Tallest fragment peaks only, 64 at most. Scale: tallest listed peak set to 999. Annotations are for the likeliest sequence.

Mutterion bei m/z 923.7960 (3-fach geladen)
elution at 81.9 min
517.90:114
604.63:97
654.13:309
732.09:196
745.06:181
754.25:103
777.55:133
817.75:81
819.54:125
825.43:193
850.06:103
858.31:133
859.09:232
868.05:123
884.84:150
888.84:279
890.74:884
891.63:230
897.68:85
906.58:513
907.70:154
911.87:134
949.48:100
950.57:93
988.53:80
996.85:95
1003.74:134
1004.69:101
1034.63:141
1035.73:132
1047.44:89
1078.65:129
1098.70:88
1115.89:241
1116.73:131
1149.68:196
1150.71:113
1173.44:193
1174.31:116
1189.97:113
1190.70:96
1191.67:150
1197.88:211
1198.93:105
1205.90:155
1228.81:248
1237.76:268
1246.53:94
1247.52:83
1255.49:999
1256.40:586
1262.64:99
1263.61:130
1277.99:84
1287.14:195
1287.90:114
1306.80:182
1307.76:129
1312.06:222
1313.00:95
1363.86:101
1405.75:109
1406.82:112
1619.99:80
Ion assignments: none
Top candidate: no peptide assigned
Neutral mass: 2768.366 Da

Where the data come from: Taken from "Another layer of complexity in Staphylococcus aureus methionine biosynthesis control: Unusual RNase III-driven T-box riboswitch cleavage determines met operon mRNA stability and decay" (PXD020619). The sample originates from Staphylococcus aureus subsp. aureus str. Newman. Experimental condition: strain: Newman; material: cells; medium: chemically defined medium without methionine; treatment: methionine addition after methionine deprivation; dose: 10 mM methionine; time: 240 min after methionine addition; method: Orbitrap Elite, label-free. Peptides were generated by digestion with trypsin. Fragmentation: CID. Fragment masses are of low resolution, good to about 0.5 m/z.